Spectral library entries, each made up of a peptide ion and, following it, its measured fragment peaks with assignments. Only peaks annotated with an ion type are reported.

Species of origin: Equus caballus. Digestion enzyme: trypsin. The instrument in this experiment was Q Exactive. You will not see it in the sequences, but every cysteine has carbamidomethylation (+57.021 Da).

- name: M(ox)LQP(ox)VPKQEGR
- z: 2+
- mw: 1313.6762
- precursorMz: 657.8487
"m/z","Intensity","assignment"
"101.0718","588","immonium Q"
"102.0557","850","immonium E"
"158.0924","340","y1-NH3"
"175.1195","1913","y1"
"197.1292","555","b2-CH4SO"
"233.1292","5655","a2"
"261.1242","7469","b2"
"325.1880","438","b3-CH4SO"
"354.2140","302","internal-PKQ"
"361.1881","2887","y3"
"389.1831","4277","b3"
"813.4601","1210","y7"
"908.4955","388","y8-H2O"
"926.5081","9999","y8"
"1036.5549","454","y9-H2O"
"1037.5419","486","y9-NH3"
"1054.5676","522","y9"
Est. probability: 90%